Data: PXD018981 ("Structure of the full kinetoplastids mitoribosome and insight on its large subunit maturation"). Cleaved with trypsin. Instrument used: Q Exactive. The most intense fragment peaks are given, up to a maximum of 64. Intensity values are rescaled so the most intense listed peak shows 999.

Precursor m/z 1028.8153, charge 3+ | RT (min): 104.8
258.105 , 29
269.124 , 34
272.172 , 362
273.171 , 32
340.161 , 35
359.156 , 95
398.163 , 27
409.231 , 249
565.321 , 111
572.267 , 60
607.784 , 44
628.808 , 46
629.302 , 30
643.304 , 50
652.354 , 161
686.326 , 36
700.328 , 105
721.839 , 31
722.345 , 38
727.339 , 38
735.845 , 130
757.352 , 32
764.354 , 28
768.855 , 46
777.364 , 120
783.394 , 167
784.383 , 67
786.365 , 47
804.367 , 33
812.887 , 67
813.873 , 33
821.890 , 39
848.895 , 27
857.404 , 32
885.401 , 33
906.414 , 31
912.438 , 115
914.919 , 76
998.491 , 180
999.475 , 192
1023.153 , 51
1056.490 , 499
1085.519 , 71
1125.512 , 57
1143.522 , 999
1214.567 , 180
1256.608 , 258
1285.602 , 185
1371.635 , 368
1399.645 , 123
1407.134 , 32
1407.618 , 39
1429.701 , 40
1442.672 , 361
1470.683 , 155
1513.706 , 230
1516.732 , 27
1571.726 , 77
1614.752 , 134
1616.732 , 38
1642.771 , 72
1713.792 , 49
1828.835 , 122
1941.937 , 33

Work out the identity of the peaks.
272.172: y2 | 409.231: y3 | 565.321: y5 | 652.354: y6 | 783.394: y7 | 912.438: y8 | 999.475: y9 | 1056.490: y10 | 1143.522: y11 | 572.267: y11^2 | 1256.608: y12 | 628.808: y12^2 | 1371.635: y13 | 686.326: y13^2 | 1442.672: y14 | 721.839: y14^2 | 1513.706: y15 | 757.352: y15^2 | 1614.752: y16 | 398.163: b5 | 885.401: b9 | 998.491: b10 | 1085.519: b11 | 1214.567: b12 | 607.784: b12^2 | 1285.602: b13 | 643.304: b13^2 | 1399.645: b14 | 700.328: b14^2 | 1470.683: b15 | 735.845: b15^2 | 1571.726: b16 | 786.365: b16^2 | 1642.771: b17 | 821.890: b17^2 | 1713.792: b18 | 857.404: b18^2 | 1828.835: b19 | 914.919: b19^2 | 1407.134: b29^2 | 1125.512: y11-18 | 727.339: b15-17^2 | 777.364: b16-18^2 | 812.887: b17-18^2 | 848.895: b18-17^2 | 906.414: b19-17^2 | 359.156: internal TAAD | 722.345: y14^2+i

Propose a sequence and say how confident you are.
AGGPDTERTLSEANATAADISGSEMSGVHPR
Estimated confidence: high, 99%

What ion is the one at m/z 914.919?
Ion b19^2 is the peak at m/z 914.919: the first 19 residues (AGGPDTERTLSEANATAAD), charge 2+.

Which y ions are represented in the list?
y2, y3, y5, y6, y7, y8, y9, y10, y11, y12, y13, y14, y15 and y16.

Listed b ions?
b5, b9, b10, b11, b12, b13, b14, b15, b16, b17, b18, b19 and b29.